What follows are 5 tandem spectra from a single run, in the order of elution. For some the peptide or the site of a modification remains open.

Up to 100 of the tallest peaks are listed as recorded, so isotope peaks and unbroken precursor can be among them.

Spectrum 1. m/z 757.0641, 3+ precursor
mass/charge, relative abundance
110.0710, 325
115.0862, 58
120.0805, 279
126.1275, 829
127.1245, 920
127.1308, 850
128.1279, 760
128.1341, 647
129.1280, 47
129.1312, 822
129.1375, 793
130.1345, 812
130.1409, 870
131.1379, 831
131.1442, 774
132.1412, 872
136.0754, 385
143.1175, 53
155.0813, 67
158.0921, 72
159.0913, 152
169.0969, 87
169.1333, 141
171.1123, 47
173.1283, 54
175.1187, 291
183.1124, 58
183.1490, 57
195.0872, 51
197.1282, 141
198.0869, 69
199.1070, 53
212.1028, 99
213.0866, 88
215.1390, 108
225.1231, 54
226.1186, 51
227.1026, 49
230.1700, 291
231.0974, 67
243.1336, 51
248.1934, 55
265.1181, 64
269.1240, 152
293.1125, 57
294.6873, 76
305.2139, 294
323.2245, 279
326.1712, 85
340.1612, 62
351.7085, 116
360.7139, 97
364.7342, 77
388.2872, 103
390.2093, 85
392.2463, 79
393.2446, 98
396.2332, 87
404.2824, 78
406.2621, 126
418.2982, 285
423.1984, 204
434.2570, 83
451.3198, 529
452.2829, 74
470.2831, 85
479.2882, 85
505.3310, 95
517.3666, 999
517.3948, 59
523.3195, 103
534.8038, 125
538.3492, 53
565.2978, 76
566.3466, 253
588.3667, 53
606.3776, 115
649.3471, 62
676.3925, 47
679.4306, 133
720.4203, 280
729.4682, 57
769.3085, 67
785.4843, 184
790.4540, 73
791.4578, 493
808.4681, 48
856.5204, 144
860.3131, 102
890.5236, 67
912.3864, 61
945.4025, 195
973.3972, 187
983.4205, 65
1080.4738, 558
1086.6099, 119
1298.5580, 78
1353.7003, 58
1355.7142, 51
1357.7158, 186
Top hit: (+304.21)-TVTNAVVTVPAYFN(-17.03)DSQR
Estimated probability: 0.65
Other contenders: (+304.21)-TVTNAVVTVPAYFNDSQ(-17.03)R (confidence 0.05)
Assigned peaks for the leading candidate: [(120.0805, "immonium F"), (126.1275, "reporter ion"), (127.1245, "reporter ion"), (127.1308, "reporter ion"), (128.1279, "reporter ion"), (128.1341, "reporter ion"), (129.1280, "reporter ion"), (129.1312, "reporter ion"), (129.1375, "reporter ion"), (130.1345, "reporter ion"), (130.1409, "reporter ion"), (131.1379, "reporter ion"), (131.1442, "reporter ion"), (132.1412, "reporter ion"), (136.0754, "immonium Y"), (158.0921, "y1-NH3"), (175.1187, "y1"), (305.2139, "whole tag"), (390.2093, "y3"), (406.2621, "b1"), (505.3310, "b2"), (588.3667, "b3-H2O"), (606.3776, "b3"), (720.4203, "b4"), (791.4578, "b5"), (890.5236, "b6"), (912.3864, "y7"), (983.4205, "y8"), (1080.4738, "y9")]

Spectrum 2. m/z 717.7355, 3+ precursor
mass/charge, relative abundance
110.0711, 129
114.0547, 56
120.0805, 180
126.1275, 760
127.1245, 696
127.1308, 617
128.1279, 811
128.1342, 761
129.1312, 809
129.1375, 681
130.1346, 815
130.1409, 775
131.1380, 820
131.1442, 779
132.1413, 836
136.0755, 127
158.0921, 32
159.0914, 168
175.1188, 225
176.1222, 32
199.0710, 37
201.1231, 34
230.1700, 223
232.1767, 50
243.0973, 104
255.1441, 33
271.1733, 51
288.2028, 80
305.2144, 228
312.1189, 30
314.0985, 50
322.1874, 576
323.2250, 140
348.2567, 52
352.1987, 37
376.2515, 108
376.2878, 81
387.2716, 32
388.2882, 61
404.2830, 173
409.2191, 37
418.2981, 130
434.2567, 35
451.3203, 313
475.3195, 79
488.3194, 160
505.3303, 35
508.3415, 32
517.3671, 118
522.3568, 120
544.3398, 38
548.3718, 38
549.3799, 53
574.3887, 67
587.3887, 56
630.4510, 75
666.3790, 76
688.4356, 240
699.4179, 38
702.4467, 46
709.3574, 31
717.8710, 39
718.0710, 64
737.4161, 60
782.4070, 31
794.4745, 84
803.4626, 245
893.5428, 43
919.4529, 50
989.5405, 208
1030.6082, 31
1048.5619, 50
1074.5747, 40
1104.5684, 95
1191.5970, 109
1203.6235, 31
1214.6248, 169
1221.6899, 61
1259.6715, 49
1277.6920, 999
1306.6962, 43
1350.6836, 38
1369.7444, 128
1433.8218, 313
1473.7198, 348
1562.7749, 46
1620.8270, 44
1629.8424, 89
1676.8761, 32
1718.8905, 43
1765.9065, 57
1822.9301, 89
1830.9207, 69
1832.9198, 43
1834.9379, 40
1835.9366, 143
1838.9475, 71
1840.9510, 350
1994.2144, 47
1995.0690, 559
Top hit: (+304.21)-AVVQVFEGTSGIDAK(+304.21) with a sodium ion in place of a proton (+21.982 Da) (unlocalised)
Estimated probability: 0.40
Assigned peaks: [(120.0805, "immonium F"), (126.1275, "reporter ion"), (127.1245, "reporter ion"), (127.1308, "reporter ion"), (128.1279, "reporter ion"), (128.1342, "reporter ion"), (129.1312, "reporter ion"), (129.1375, "reporter ion"), (130.1346, "reporter ion"), (130.1409, "reporter ion"), (131.1380, "reporter ion"), (131.1442, "reporter ion"), (132.1413, "reporter ion"), (305.2144, "whole tag"), (348.2567, "a1"), (376.2515, "b1"), (451.3203, "y1"), (475.3195, "b2"), (505.3303, "y2-NH3"), (522.3568, "y2"), (574.3887, "b3"), (702.4467, "b4"), (1074.5747, "y8"), (1203.6235, "y9"), (1350.6836, "y10"), (1629.8424, "b13"), (1676.8761, "y13")]

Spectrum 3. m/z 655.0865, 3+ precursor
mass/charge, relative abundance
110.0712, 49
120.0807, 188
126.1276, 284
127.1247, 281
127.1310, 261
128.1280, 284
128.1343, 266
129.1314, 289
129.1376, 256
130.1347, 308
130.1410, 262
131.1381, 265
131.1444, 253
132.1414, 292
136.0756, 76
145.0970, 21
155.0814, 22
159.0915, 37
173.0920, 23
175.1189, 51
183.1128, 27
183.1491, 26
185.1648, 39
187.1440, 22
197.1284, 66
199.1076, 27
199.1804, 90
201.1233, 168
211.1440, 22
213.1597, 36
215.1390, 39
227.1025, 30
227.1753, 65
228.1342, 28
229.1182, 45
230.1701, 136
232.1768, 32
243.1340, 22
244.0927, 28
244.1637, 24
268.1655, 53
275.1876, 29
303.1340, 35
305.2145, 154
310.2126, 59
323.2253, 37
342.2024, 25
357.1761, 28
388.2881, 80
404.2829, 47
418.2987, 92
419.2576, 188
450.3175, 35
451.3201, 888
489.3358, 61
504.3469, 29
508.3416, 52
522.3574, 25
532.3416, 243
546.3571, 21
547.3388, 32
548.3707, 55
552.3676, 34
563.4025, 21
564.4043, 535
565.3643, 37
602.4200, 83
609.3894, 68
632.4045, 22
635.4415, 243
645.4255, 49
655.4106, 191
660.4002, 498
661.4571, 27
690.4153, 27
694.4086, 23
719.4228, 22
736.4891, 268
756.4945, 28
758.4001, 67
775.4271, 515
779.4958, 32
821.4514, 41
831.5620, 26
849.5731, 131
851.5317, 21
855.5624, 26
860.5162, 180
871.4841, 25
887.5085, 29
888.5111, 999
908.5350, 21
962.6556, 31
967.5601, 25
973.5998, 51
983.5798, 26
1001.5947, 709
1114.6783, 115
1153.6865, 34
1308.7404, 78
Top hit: (+304.21)-NLQN(+0.98)LLILTAIK(+304.21)
Estimated probability: 0.99
Mass error: +0.1 ppm
Bond coverage: 11 of 11
Assigned peaks: [(126.1276, "reporter ion"), (127.1247, "reporter ion"), (127.1310, "reporter ion"), (128.1280, "reporter ion"), (128.1343, "reporter ion"), (129.1314, "reporter ion"), (129.1376, "reporter ion"), (130.1347, "reporter ion"), (130.1410, "reporter ion"), (131.1381, "reporter ion"), (131.1444, "reporter ion"), (132.1414, "reporter ion"), (145.0970, "int TA-CO"), (155.0814, "int TA-H2O"), (173.0920, "int TA"), (187.1440, "int LT-CO"), (197.1284, "int LT-H2O"), (199.1804, "int LL-CO"), (201.1233, "int N(+0.98)L-CO"), (215.1390, "int LT"), (227.1753, "int LL"), (229.1182, "int N(+0.98)L"), (244.0927, "int QN(+0.98)"), (305.2145, "whole tag"), (342.2024, "int N(+0.98)LL"), (357.1761, "int LQN(+0.98)"), (419.2576, "b1"), (451.3201, "y1"), (504.3469, "a2"), (532.3416, "b2"), (564.4043, "y2"), (632.4045, "a3"), (635.4415, "y3"), (660.4002, "b3"), (736.4891, "y4"), (758.4001, "b4-NH3"), (775.4271, "b4"), (831.5620, "y5-H2O"), (849.5731, "y5"), (860.5162, "a5"), (871.4841, "b5-NH3"), (888.5111, "b5"), (962.6556, "y6"), (973.5998, "a6"), (983.5798, "b6-H2O"), (1001.5947, "b6"), (1114.6783, "b7")]

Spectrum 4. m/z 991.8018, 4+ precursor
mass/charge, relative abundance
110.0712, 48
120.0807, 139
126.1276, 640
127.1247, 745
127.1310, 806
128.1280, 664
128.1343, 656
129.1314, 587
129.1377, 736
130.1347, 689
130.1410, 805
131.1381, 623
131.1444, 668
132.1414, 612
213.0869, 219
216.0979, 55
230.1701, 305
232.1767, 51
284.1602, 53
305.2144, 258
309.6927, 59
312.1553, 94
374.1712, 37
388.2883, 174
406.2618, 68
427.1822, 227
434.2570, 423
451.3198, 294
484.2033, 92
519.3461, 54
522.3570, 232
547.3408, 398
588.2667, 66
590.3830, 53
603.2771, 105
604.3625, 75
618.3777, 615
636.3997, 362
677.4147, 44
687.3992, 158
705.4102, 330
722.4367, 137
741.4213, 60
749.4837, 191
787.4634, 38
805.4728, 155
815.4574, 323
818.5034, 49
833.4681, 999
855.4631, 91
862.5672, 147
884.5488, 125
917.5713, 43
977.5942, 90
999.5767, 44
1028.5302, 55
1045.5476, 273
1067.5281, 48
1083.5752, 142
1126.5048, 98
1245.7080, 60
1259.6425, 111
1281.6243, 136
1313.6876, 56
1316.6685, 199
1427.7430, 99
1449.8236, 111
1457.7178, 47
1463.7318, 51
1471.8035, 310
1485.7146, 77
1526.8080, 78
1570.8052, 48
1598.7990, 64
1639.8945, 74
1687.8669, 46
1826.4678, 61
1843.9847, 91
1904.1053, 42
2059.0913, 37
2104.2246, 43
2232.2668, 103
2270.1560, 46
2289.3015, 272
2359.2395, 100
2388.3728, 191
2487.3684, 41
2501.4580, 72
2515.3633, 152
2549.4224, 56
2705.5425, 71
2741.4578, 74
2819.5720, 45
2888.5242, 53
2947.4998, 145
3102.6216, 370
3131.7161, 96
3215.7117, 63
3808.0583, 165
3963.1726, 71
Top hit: no confident match

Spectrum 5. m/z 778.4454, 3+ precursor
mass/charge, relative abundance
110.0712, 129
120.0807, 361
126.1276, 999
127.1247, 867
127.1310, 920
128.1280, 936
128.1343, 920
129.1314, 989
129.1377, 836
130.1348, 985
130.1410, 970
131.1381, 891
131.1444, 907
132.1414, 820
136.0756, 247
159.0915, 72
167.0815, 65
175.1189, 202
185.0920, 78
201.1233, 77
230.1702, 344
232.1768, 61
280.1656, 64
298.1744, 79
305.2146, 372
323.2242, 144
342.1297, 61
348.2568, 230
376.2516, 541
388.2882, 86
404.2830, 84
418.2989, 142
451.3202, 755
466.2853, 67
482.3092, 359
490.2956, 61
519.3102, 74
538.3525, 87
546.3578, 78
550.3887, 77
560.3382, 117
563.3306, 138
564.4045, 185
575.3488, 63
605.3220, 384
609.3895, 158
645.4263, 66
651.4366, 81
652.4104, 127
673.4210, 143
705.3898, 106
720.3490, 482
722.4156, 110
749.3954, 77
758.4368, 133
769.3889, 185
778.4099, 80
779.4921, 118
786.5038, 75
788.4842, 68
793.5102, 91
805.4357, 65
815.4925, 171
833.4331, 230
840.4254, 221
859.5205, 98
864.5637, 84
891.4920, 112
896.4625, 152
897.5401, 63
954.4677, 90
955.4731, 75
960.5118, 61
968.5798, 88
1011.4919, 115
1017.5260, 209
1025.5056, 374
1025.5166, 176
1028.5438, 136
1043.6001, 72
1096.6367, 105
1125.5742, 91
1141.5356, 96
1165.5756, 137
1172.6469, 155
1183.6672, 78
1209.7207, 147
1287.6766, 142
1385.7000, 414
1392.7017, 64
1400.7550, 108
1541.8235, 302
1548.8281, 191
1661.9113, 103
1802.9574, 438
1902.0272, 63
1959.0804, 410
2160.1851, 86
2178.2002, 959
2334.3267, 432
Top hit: (+304.21)-APSIIFIDELDAIGTK(+304.21) + a sodium ion in place of a proton (+21.982 Da) (site open)
Estimated probability: 0.90
From protein: 26S proteasome regulatory subunit 6A (Psmc3, O88685)
Residues: 282-297
Organism: Mus musculus
Assigned peaks: [(120.0807, "immonium F"), (126.1276, "reporter ion"), (127.1247, "reporter ion"), (127.1310, "reporter ion"), (128.1280, "reporter ion"), (128.1343, "reporter ion"), (129.1314, "reporter ion"), (129.1377, "reporter ion"), (130.1348, "reporter ion"), (130.1410, "reporter ion"), (131.1381, "reporter ion"), (131.1444, "reporter ion"), (132.1414, "reporter ion"), (305.2146, "whole tag"), (348.2568, "a1"), (376.2516, "b1"), (451.3202, "y1"), (560.3382, "b3"), (609.3895, "y3"), (645.4263, "a4"), (673.4210, "b4"), (786.5038, "b5"), (793.5102, "y5"), (1043.6001, "y7"), (1172.6469, "y8"), (1287.6766, "y9"), (1400.7550, "y10")]

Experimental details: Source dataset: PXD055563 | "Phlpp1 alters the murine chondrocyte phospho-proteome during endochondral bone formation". Sample origin: Mus musculus. The sample: material: chondrocytes; extract: total protein (unenriched); fraction: 08. Proteolysis was carried out with trypsin. The instrument in this experiment was Orbitrap Fusion Lumos.